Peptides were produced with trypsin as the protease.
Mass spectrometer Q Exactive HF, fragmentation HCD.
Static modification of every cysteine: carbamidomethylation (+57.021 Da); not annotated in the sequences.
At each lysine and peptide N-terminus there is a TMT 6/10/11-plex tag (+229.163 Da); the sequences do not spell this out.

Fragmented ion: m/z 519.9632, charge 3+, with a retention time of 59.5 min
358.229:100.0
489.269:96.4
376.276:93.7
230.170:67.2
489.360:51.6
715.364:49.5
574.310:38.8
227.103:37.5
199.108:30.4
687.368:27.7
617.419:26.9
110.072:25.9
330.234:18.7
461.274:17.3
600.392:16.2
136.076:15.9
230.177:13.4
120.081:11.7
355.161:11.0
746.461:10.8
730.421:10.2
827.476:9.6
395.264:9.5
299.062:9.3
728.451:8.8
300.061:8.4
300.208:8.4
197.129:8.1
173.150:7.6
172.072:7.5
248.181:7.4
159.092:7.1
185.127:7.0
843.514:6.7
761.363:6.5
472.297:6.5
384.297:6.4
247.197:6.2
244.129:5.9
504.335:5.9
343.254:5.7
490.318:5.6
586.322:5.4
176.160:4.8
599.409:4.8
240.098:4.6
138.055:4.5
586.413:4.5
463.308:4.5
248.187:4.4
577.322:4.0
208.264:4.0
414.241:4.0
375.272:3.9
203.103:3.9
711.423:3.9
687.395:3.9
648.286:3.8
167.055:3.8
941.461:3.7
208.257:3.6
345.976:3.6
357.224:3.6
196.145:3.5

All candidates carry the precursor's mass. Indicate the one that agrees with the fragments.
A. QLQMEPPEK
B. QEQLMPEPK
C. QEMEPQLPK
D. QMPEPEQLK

QMPEPEQLK (D). Matching b and y ions: 3 for A, 2 for B, 3 for C and 10 for D.

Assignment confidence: 99%
Peak identities:
ion	m/z
b1	358.229
b2	489.269
y1	376.276
cleaved tag	230.170
y2	489.360
b4	715.364
int. PE	227.103
int. PE-CO	199.108
a4	687.368
y3	617.419
a1	330.234
a2	461.274
y3-NH3	600.392
int. PEQ	355.161
y4	746.461
y4-H2O	728.451
y5	843.514
b3	586.322
y3-H2O	599.409
b6	941.461